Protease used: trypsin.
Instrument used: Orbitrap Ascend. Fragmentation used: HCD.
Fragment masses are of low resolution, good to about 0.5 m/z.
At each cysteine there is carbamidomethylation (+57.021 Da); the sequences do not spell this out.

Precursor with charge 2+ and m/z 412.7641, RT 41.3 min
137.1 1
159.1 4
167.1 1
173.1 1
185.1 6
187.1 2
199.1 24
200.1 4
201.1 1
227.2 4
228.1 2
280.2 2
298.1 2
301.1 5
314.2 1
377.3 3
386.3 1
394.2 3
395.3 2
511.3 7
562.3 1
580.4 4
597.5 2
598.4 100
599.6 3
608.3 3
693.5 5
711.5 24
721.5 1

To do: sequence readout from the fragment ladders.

The neutral mass is 823.514 Da for the 2+ precursor at m/z 412.7641.

Starting from water plus a proton (19.018), the y series reads from the C-terminus:
y ion 185.1: +166.1 = a stretch of undetermined residues
y ion 298.1: +113.0 = L/I
y ion 511.3: +213.2 = a gap consistent with G + R, or N + V
y ion 598.4: +87.1 = S
y ion 711.5: +113.1 = L/I
Mass difference, last y ion to MH+: 113.0 = L/I

From these steps alone: LLS[213.2 Da]L[166.1 Da]. L is written for L/I.

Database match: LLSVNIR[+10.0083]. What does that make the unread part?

213.2 Da is VN, whose residues add up to 213.111.
166.1 Da is R[+10.0083], whose residues add up to 166.109.
Total: 823.516 Da calculated, 823.514 Da from the precursor.

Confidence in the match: 99%
Peak assignments: 185.1 y1, 199.1 a2, 227.2 b2, 298.1 y2, 394.2 y3-H2O, 511.3 y4, 580.4 y5-H2O, 598.4 y5, 599.6 y5 M+1, 693.5 y6-H2O, 711.5 y6